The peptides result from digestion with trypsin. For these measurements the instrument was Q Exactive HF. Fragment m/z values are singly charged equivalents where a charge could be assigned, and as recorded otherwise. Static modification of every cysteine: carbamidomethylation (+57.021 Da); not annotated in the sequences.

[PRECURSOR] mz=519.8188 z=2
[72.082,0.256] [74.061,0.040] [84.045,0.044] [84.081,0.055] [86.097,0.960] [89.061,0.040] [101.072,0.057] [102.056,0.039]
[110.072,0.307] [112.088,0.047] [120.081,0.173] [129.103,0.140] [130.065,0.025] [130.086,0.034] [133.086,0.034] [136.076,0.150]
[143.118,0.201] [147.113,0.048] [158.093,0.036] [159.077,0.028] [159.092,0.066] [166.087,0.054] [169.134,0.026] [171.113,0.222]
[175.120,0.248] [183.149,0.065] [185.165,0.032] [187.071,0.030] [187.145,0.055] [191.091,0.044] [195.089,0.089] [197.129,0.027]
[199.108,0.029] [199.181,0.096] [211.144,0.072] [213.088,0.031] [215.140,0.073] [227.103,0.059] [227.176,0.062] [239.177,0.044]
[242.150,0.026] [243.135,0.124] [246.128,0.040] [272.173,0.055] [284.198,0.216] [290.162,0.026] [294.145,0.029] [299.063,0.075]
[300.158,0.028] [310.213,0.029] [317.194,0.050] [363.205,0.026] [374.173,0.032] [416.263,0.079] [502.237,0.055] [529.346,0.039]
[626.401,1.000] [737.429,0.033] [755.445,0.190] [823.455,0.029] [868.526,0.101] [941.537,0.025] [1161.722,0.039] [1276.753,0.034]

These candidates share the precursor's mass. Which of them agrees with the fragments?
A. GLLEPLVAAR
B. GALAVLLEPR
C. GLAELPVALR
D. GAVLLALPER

A
Matched b and y ion counts: 9 for A, 3 for B, 4 for C and 1 for D.

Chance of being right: 99%
Matched peaks: 175.12 (y1), 317.19 (y3), 416.26 (y4), 529.35 (y5), 626.40 (y6), 755.45 (y7), 868.53 (y8), 171.11 (b2), 284.20 (b3), 158.09 (y1-NH3), 737.43 (y7-H2O), 143.12 (a2), 183.15 (internal-PL-CO), 199.11 (internal-EP-CO), 199.18 (internal-LL-CO), 211.14 (internal-PL), 215.14 (internal-LE-CO), 227.10 (internal-EP), 227.18 (internal-LL), 242.15 (internal-VAA), 243.14 (internal-LE), 310.21 (internal-PLV), 72.08 (Imm-V), 84.05 (Imm-E-H2O), 86.10 (Imm-L/I), 102.06 (Imm-E), 112.09 (Imm-R-NH3)